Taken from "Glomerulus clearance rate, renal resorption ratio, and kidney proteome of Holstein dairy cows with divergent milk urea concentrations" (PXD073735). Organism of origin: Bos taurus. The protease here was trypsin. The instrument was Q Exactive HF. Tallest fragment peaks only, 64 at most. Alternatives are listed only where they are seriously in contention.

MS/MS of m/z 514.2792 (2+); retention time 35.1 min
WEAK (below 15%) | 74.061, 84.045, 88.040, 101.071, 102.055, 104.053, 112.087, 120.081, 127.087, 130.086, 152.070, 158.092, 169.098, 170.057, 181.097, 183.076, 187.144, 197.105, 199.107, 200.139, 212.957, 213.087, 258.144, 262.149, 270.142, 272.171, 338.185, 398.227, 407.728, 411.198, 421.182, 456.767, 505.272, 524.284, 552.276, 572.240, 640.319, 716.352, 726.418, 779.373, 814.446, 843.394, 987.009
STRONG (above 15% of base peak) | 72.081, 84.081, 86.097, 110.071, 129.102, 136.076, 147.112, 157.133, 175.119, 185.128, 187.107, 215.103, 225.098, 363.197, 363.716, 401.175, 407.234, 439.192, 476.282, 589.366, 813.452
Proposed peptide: DVSHLITSR
Reliability: almost certain
Chemical formula: C43H74N14O15 | Calculated monoisotopic mass: 1026.5458 Da | Bonds covered: 8 of 8 | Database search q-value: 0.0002 | Protein: Taurochenodeoxycholic 6 alpha-hydroxylase-like (CYP4A59, A0AAA9U1Q6) | Protein positions: 223-231 | Organism: Bos taurus | Precursor neutral mass: 1026.544 Da | Residues the ladder does not order: none
Fragment matches:
| m/z | ion |
|---|---|
| 72.081 | imm. V |
| 74.061 | imm. T |
| 86.097 | imm. L/I |
| 88.040 | a1 |
| 110.071 | imm. H |
| 112.087 | imm. R-NH3 |
| 158.092 | y1-NH3 |
| 175.119 | y1 |
| 187.107 | a2 |
| 197.105 | internal-SH-CO |
| 215.103 | b2 |
| 225.098 | internal-SH |
| 262.149 | y2 |
| 363.197 | y3 |
| 363.716 | y6^2 |
| 398.227 | y7-H2O^2 |
| 407.234 | y7^2 |
| 411.198 | a4 |
| 421.182 | b4-H2O |
| 439.192 | b4 |
| 456.767 | y8^2 |
| 476.282 | y4 |
| 505.272 | prec-H2O^2 |
| 524.284 | a5 |
| 552.276 | b5 |
| 589.366 | y5 |
| 726.418 | y6 |
| 813.452 | y7 |